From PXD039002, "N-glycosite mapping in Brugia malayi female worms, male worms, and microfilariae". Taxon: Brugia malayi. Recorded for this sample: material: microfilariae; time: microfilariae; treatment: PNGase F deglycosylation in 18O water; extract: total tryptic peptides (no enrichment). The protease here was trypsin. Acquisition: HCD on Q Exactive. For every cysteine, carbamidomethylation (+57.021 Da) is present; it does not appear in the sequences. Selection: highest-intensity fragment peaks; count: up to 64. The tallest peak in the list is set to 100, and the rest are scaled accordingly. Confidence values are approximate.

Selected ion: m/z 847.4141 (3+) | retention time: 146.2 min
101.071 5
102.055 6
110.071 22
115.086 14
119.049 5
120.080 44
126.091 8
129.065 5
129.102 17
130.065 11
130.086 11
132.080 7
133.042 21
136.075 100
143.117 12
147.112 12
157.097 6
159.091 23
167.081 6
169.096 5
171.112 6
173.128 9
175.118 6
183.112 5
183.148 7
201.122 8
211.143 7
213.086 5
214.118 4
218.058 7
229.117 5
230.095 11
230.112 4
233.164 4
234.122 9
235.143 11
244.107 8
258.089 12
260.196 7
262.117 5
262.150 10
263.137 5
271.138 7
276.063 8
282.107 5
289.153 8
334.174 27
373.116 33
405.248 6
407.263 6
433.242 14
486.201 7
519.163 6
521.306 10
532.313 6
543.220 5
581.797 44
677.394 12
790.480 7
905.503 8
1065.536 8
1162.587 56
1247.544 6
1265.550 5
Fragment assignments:
101.071 → internal GA-CO
120.080 → Imm-F
129.065 → internal GA
129.102 → y1-H2O
130.086 → y1-NH3
133.042 → Imm-C(cam)
136.075 → Imm-Y
143.117 → a2
147.112 → y1
157.097 → internal VG
159.091 → Imm-W
171.112 → b2
173.128 → internal SI-CO
183.112 → internal SI-H2O
183.148 → internal IP-CO
201.122 → internal SI
211.143 → internal IP
214.118 → internal VN
218.058 → internal CG
229.117 → internal DL
230.095 → internal PC-CO
234.122 → internal NF-CO
235.143 → internal YV-CO
244.107 → internal GW
258.089 → internal PC
260.196 → y2
262.117 → internal NF
263.137 → internal YV
271.138 → internal GVN
276.063 → internal CD
334.174 → b3
373.116 → internal PCD
405.248 → a4
407.263 → y3
433.242 → b4
486.201 → internal IPCD
519.163 → internal CGWD
521.306 → y4
532.313 → b5
543.220 → internal PCDLG
581.797 → y10++
677.394 → y6
790.480 → y7
905.503 → y8
1065.536 → y9
1162.587 → y10
1247.544 → b12-H2O
1265.550 → b12
Possible sequences:
- GLYVVGACGWDSIPCDLGVNFLK	near certain, 99%
Mods: only the fixed ones | Precursor error: -1.4 ppm | Explained intensity: 84% | Bond coverage: 14 of 22 | Observed mass: 2539.220 Da